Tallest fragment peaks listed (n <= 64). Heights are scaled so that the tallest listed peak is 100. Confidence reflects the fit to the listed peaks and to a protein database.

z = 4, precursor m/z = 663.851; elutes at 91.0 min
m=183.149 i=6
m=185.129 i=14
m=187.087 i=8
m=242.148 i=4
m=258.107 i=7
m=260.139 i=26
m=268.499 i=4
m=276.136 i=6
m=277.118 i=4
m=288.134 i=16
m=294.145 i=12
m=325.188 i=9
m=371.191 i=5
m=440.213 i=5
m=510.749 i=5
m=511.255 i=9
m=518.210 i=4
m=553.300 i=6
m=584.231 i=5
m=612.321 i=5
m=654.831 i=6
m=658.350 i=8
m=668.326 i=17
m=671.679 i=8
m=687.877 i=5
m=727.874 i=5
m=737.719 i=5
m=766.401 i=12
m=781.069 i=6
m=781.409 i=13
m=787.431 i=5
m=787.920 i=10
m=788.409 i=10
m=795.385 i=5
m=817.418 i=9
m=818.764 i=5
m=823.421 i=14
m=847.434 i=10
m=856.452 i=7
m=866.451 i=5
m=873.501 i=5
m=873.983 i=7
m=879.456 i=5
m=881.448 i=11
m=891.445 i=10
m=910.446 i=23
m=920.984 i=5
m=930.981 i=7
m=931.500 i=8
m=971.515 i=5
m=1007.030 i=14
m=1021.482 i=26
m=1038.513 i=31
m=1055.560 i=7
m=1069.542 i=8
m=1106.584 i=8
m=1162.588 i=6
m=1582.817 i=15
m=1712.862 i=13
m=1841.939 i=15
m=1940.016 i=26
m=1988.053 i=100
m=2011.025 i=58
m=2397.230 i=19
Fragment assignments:
687.877: y11(2+)
787.920: y13(2+)
856.452: y14(2+)
920.984: y15(2+)
1940.016: y16
2011.025: y17
1055.560: y18(2+)
737.719: y19(3+)
2397.230: y21
823.421: y22(3+)
185.129: b2
847.434: y14-18(2+)
258.107: int. AGE
Peptide call: LAAGETVAVEHAEPVYLRNEVAWK (90%)
Modified residues: none | Matched intensity: 25% | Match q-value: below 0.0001

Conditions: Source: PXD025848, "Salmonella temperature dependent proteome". The sample analysed here came from Salmonella enterica subsp. enterica serovar Typhimurium str. 14028S. The study examines how Salmonella Typhimurium adapts its proteome to growth outside the host, combining nutrient-rich (LB) or minimal (PCN) medium with growth temperatures from 8 °C to 37 °C. Whole-cell lysates of wild-type cultures at late-log phase were analysed by label-free quantification, with three biological replicates per condition. Each lower temperature was compared with 37 °C in the same medium. Sample details: strain: 14028s (NCTC 12023); genotype: wild type; material: whole cell lysate; treatment: growth temperature 20 °C; medium: LB medium. Digestion of the proteins employed trypsin. The measurements were made on Q Exactive.